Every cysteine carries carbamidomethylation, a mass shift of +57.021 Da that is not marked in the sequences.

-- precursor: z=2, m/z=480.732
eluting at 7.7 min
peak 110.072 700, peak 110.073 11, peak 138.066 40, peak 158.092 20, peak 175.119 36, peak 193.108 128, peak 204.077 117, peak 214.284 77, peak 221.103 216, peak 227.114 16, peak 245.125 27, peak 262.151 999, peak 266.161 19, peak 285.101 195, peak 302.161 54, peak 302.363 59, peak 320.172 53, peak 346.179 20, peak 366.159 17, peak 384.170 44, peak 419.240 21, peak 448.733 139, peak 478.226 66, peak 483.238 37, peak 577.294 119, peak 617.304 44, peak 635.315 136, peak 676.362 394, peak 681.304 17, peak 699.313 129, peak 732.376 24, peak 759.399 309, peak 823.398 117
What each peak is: {"110.072": "H immonium", "158.092": "y1-NH3", "175.119": "y1", "221.103": "b2-CH4SO", "245.125": "y2-NH3", "262.151": "y2", "285.101": "b2", "320.172": "b3-CH4SO", "346.179": "M[Oxidation]VV internal", "366.159": "b3-H2O", "384.170": "b3", "419.240": "b4-CH4SO", "448.733": "prec-CH4SO^2", "478.226": "y4", "483.238": "b4", "577.294": "y5", "635.315": "b6-CH4SO", "676.362": "y6", "681.304": "b6-H2O", "699.313": "b6", "759.399": "y7-CH4SO", "823.398": "y7"}
Assignment: HM[Oxidation]VVTDSR
ID confidence: near certain, 99%
Competing matches: none found
Modified residues: oxidation on M2 | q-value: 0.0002 | Taxon: Legionella pneumophila | Cleavage: one end was not made by the enzyme | Order taken from the database: T5-D6

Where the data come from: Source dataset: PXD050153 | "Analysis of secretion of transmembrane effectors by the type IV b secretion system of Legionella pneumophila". Sample: Legionella pneumophila. Protease for the digest: trypsin. Mass spectrometer: Q Exactive. Fragmentation method: HCD.